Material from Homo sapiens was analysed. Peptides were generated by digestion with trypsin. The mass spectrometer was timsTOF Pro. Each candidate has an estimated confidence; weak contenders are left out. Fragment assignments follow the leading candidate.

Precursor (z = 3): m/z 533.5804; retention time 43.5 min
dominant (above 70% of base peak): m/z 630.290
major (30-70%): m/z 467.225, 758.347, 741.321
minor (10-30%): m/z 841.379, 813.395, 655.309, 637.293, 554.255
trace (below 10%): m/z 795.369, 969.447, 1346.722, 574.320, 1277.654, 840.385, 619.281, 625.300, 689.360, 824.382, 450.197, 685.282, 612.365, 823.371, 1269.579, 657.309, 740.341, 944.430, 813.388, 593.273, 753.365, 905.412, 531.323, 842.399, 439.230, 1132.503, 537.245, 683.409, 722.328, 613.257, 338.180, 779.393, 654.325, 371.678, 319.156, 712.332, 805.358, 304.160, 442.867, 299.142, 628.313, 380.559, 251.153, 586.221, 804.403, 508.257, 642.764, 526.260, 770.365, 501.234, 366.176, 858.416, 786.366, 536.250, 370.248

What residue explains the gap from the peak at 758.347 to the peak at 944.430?
The gap is 186.083, which matches tryptophan (W), residue mass 186.079.

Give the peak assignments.
y4 at 630.290, b4 at 467.225, y5 at 758.347, y5-17 at 741.321, b7 at 841.379, b6 at 655.309, b6-18 at 637.293, b5 at 554.255, b8 at 969.447, y3-17 at 450.197, b7-18 at 823.371, y9 at 1269.579, y5-18 at 740.341, y6 at 944.430, a7 at 813.388, a4 at 439.230, b9 at 1132.503, y4-17 at 613.257, internal LHS at 338.180, b6-18^2 at 319.156, y2 at 304.160, a5 at 526.260, internal DLH at 366.176, b5-18 at 536.250

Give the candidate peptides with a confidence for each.
- TDLHSTWQYYER	99%

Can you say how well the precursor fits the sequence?
theoretical_mz=533.5793; error=+2.0 ppm.

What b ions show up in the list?
b4, b5, b6, b7, b8 and b9.